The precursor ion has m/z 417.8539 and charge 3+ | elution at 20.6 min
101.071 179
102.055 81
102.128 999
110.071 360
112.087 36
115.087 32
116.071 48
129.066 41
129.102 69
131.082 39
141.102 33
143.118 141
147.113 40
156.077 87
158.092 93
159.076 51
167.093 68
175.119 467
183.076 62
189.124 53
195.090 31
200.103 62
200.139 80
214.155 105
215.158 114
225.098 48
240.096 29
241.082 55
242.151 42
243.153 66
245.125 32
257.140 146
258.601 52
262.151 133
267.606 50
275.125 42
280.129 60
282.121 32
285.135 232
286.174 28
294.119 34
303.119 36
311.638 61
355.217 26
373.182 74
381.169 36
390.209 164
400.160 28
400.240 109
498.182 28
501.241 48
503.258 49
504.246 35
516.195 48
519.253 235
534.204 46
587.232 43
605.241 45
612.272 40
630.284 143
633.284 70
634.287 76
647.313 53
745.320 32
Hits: {"N(+0.98)HHGSAQEQSR": "98%"}
PTMs: deamidation on N1
Calculated mass: 1250.5388 Da
Mass error: +0.8 ppm
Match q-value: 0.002
From protein: Filaggrin (FLG, P20930)
Protein's organism: Homo sapiens
Measured neutral mass: 1250.540 Da
Peak labels:
175.119,y1 +R
262.151,y2 +S
390.209,y3 +Q
519.253,y4 +E
647.313,y5 +Q
534.204,b5
267.606,b5++
605.241,b6 +A
158.092,y1-NH3
245.125,y2-NH3
373.182,y3-NH3
501.241,y4-H2O
630.284,y5-NH3
516.195,b5-H2O
258.601,b5-H2O++
587.232,b6-H2O
294.119,b6-H2O++
225.098,a2
282.121,int HGS
101.071,Q immonium
102.055,E immonium
110.071,H immonium
112.087,R-NH3 immonium

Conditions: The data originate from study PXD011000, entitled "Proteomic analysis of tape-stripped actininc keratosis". Species of origin: Homo sapiens. Protein digestion was performed with trypsin. The instrument in this experiment was Q Exactive; ions were fragmented by HCD.